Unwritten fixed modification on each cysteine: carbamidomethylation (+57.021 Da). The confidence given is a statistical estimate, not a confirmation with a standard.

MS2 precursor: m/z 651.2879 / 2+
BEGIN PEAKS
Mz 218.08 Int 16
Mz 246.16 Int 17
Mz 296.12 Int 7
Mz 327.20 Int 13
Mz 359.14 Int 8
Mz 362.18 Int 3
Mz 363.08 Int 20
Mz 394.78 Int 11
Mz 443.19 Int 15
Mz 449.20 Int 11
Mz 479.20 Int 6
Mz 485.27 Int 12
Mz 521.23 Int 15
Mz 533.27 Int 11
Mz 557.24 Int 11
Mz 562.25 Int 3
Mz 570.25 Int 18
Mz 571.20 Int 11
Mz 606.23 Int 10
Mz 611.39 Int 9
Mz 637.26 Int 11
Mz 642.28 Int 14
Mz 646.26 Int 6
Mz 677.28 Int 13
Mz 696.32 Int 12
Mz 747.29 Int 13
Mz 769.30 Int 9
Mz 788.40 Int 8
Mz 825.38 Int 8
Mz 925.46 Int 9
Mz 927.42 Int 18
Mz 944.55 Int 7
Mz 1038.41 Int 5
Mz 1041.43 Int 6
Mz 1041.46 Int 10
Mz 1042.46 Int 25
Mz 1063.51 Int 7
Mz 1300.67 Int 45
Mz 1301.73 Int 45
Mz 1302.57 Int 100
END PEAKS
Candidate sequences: {"YPN(deam)TEYATDAR": "70%", "something else": "30%"}
Measured neutral mass: 1300.561 Da
Peak labels:
246.16  y2
521.23  y9(2+)
533.27  y5
606.23  b5
642.28  prec-H2O(2+)
769.30  b6
825.38  y7
1038.41  b9-H2O
1041.46  y9

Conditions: Sample organism: Caulobacter vibrioides NA1000. Sample conditions: strain: NA1000; medium: PYE. Digested with trypsin. The data come from timsTOF Pro.